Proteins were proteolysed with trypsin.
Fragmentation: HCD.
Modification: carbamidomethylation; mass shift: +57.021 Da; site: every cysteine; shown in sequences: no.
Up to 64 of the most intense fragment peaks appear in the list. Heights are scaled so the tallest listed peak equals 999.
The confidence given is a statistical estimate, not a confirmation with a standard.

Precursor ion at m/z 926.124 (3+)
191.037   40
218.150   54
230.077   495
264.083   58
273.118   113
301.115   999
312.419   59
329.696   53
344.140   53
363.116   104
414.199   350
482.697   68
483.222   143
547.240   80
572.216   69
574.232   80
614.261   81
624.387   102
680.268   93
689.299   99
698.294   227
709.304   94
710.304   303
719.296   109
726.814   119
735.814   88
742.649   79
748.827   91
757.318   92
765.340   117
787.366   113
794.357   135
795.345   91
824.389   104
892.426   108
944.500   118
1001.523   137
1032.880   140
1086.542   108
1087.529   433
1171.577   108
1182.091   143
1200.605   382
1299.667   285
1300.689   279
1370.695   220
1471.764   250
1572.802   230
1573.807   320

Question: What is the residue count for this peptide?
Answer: It contains 26 residues.

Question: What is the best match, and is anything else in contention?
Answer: (+43.01)-GEAICMAIALMTTAVISTCDHGIVAK [0.99]

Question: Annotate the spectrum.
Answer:
  218.15 y2
  230.08 b2
  273.12 a3
  301.12 b3
  363.12 internal CMA
  414.20 b4
  574.23 b5
  624.39 y6
  944.50 y18++
  1087.53 y10
  1182.09 y22++
  1200.61 y11
  1299.67 y12
  1370.70 y13
  1471.76 y14
  1572.80 y15
  1573.81 y15 isotope

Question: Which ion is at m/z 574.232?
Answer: Peak m/z 574.232 -> b5: the first 5 residues (GEAIC), charge 1+.